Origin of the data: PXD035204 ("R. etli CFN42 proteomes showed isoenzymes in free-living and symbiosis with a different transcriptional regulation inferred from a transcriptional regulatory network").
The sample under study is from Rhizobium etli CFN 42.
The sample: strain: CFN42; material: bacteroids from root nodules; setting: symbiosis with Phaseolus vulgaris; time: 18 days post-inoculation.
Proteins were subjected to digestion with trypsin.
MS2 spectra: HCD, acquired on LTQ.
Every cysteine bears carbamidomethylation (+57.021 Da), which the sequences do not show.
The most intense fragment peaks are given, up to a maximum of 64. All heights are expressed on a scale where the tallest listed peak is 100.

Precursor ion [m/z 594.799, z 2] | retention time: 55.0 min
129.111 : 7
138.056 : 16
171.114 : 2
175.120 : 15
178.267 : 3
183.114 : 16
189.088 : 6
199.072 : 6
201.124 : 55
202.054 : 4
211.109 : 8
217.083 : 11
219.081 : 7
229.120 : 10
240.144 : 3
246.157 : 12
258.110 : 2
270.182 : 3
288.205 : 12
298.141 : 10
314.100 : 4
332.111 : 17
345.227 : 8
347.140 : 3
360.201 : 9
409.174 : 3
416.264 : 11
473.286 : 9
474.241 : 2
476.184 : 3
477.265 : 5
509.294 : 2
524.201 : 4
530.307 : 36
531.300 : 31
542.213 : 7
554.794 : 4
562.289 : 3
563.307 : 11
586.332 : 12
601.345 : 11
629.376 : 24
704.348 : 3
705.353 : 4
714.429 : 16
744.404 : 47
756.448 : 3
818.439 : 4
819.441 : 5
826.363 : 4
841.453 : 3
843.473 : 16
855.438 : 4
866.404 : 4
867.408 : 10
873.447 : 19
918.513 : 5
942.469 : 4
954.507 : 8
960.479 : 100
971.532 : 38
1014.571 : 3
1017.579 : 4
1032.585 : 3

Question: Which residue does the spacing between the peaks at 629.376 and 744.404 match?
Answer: Delta = 115.028; match: aspartate (D) (residue mass 115.027).

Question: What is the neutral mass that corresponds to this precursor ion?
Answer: 1187.583 Da, the result of (m/z minus 1.00728) times 2.

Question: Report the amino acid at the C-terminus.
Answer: That is arginine (R).

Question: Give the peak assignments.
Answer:
ion	m/z
y9	960.479
a2	201.124
y7	744.404
y5	530.307
y6	629.376
y8	873.447
internal SED	332.111
y1	175.120
y2	246.157
internal SE	217.083
y4	416.264
b2	229.120
b3-H2O	298.141
y3	345.227
b2-H2O	211.109
b5-H2O	542.213
internal SE-CO	189.088
internal SE-H2O	199.072
internal SED-H2O	314.100
y8-H2O	855.438
y9-H2O	942.469
b8-H2O	826.363
internal AV	171.114

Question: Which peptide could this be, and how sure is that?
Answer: EVSEDVNAVAR, probability 99%